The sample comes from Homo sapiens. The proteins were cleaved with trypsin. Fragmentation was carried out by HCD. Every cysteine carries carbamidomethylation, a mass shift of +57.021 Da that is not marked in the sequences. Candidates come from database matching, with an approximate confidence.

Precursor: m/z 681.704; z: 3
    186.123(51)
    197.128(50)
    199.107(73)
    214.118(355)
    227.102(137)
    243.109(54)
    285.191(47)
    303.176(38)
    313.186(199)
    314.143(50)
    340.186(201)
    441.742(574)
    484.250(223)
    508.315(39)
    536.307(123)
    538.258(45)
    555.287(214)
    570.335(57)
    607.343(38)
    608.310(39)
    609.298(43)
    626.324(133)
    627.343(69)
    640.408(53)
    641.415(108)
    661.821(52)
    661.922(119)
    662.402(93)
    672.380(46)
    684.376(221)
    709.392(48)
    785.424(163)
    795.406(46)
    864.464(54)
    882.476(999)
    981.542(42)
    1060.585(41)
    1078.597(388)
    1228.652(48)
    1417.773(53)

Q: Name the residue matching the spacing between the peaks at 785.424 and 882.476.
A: They sit 97.052 apart, and that matches proline (P) (residue mass 97.053).

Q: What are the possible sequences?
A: (carb)-GIVNGAAPELPVPTGGPAVGAR [high]

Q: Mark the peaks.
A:
882.476,y(10)
441.742,y(10)++
1078.597,y(12)
214.118,b(2)
484.250,b(5)
684.376,y(8)
555.287,b(6)
340.186,internal-PEL
313.186,b(3)
785.424,y(9)
227.102,internal-PE
626.324,b(7)
536.307,internal-PELPV
199.107,internal-PT
570.335,y(6)
864.464,y(10)-H2O
243.109,internal-NGA
1417.773,y(15)
186.123,a(2)
197.128,internal-PV
314.143,internal-NGAA
709.392,y(15)++
285.191,a(3)
538.258,b(6)-NH3
609.298,b(7)-NH3
981.542,y(11)
1060.585,y(12)-H2O
608.310,b(7)-H2O
303.176,y(3)

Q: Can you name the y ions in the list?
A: y3, y6, y8, y9, y10, y11, y12 and y15.